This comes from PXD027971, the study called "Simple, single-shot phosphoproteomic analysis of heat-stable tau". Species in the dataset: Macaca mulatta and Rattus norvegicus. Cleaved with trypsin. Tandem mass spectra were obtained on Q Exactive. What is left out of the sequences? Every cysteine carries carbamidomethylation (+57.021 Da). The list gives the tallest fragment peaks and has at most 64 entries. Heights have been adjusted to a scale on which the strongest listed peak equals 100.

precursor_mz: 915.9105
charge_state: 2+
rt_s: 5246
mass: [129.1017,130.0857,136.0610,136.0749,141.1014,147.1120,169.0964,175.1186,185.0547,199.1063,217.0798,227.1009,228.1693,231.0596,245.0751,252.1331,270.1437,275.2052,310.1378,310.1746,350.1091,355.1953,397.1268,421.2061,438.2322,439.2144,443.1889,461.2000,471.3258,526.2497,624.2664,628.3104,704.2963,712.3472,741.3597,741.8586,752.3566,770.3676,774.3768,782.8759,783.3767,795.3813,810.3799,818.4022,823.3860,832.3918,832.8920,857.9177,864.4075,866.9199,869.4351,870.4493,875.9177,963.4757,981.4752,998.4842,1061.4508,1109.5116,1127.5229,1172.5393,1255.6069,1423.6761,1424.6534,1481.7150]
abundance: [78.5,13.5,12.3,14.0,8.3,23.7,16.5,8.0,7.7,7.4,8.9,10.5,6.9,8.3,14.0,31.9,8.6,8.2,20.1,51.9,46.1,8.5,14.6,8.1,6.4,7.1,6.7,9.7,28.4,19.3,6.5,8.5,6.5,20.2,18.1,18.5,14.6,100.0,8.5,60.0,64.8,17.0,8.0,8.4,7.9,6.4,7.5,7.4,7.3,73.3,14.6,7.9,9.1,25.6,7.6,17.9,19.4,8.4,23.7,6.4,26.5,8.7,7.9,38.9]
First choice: PAT[Phospho]PEKEEVPFSEYK
Confidence: 0.99
Modifications: phosphorylation on T3
Elemental formula: C80H120N17O30P
Theoretical neutral mass: 1829.8125 Da
Explained intensity: 79%
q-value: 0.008
Protein match: Microtubule-associated protein 2 (Map2, P15146)
Location: 1357-1371
Specificity: one end was not made by the enzyme
Order not shown by the fragments: P1-A2, P4-E5, P10-F11
Explained peaks: y1-H2O (129.1017); y1-NH3 (130.0857); immonium Y (136.0749); a2 (141.1014); y1 (147.1120); b2 (169.0964); PE-CO internal (199.1063); SE internal (217.0798); PE internal (227.1009); b3-H3PO4 (252.1331); y2 (310.1746); b3 (350.1091); PEK internal (355.1953); y3-H2O (421.2061); y3 (439.2144); PFSE internal (461.2000); y4 (526.2497); PFSEY internal (624.2664); y10++ (628.3104); b6 (704.2963); PEKEEV internal (712.3472); y12++ (741.3597); y12++ isotope (741.8586); y6-H2O (752.3566); y6 (770.3676); y13-H3PO4++ (782.8759); y13-H3PO4++ isotope (783.3767); y14-H3PO4++ (818.4022); b8-H3PO4 (864.4075); parent-H3PO4++ (866.9199); y7 (869.4351); b9-H3PO4 (963.4757); y8 (998.4842); b9 (1061.4508); y9-H2O (1109.5116); y9 (1127.5229); y10 (1255.6069); b13-H3PO4 (1423.6761); y12 (1481.7150)